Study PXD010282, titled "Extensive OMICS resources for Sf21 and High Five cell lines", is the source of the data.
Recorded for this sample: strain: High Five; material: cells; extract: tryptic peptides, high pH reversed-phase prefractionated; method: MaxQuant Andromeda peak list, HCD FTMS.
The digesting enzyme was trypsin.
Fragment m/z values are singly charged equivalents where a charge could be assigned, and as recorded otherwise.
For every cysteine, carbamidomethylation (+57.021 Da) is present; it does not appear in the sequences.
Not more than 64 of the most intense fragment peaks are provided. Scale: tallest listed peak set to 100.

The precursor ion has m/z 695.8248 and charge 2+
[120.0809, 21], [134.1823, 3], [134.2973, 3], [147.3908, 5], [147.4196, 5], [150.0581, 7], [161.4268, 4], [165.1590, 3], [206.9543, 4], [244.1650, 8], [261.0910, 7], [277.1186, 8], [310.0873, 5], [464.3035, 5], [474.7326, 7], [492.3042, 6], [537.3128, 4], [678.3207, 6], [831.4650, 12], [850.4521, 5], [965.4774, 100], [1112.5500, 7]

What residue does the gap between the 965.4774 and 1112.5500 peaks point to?
Measured gap 147.0726 versus residue mass 147.0684: a match to phenylalanine (F).

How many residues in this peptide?
Residue count: 11.

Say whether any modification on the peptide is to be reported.
No, there is none to report.

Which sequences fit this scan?
RVHVTQEDFEM
Certainty: 0.99

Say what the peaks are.
150.0581 y1, 492.3042 b4, 850.4521 b7, 965.4774 b8, 1112.5500 b9, 261.0910 y2-H2O, 474.7326 b8-NH3 2+, 277.1186 FE internal, 120.0809 immonium F

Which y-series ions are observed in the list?
y1.

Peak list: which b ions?
b4, b7, b8 and b9.